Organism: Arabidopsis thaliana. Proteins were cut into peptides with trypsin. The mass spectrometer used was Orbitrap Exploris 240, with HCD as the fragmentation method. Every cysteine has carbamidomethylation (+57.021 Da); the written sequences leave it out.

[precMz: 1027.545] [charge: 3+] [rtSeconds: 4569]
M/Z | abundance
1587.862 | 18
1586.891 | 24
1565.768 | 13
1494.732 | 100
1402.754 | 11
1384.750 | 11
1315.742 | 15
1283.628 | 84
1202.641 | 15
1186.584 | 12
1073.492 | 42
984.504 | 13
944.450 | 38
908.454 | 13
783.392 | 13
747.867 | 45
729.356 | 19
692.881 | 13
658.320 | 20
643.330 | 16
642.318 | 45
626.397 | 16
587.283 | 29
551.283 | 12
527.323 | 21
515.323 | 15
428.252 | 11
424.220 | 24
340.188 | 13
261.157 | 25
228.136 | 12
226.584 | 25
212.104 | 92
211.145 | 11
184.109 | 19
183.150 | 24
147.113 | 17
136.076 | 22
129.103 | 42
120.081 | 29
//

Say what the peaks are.
147.113 y1 +K, 261.157 y2 +N, 424.220 y3 +Y, 587.283 y4 +Y, 658.320 y5 +A, 729.356 y6 +A, 944.450 y8 +SQ, 1073.492 y9 +E, 1186.584 y10 +I, 1283.628 y11 +P, 642.318 y11++, 1494.732 y13 +PN, 747.867 y13++, 1565.768 y14 +A, 783.392 y14++, 527.323 b5, 626.397 b6 +V, 1202.641 b11, 1315.742 b12 +L, 1402.754 b13 +S, 1586.891 b15 +LA, 129.103 y1-H2O, 211.145 b2-NH3, 1384.750 b13-H2O, 692.881 b13-H2O++, 184.109 int PN-CO, 212.104 int PN, 228.136 int VQ, 340.188 int PIE, 428.252 int KDAL, 551.283 int PNPIE, 120.081 immonium F, 136.076 immonium Y

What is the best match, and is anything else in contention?
VKDALVQFETALSLAPNPIESQAAYYNK, confident